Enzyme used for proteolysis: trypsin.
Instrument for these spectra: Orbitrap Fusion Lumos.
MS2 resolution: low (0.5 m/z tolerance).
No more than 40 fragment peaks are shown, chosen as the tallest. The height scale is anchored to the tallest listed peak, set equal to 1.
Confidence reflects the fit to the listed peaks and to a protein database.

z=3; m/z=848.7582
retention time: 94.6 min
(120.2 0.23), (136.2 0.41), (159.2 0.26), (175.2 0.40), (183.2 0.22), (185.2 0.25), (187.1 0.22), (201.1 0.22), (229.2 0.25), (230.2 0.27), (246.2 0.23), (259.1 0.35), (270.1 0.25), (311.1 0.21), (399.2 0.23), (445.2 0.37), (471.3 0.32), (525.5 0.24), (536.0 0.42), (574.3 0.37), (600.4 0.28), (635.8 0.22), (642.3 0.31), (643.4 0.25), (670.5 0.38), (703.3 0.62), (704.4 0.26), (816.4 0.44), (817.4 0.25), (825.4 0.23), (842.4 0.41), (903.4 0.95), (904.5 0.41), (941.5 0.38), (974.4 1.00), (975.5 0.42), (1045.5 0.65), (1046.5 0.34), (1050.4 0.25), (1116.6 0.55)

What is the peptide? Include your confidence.
VTQQNASLVEEASAAAASLEEQAAR [99%]

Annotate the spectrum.
159.2 is y3^2, 175.2 is y1, 201.1 is b2, 229.2 is y2-17 or b4^2, 246.2 is y2, 311.1 is b3-18, 445.2 is y4, 574.3 is y5, 600.4 is b11^2, 635.8 is b12^2, 642.3 is b6, 670.5 is b13-18^2, 703.3 is y6, 704.4 is y6 iso1, 816.4 is y7, 817.4 is y7 iso1, 825.4 is b8-17, 842.4 is b8, 903.4 is y8, 904.5 is y8 iso1, 941.5 is b9, 974.4 is y9, 975.5 is y9 iso1, 1045.5 is y10, 1046.5 is y10 iso1, 1050.4 is b21^2, 1116.6 is y11

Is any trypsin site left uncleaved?
None.

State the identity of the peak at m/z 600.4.
The ion b11^2 accounts for m/z 600.4: the first 11 residues (VTQQNASLVEE), charge 2+.

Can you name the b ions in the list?
b2, b6, b8, b9, b11, b12 and b21.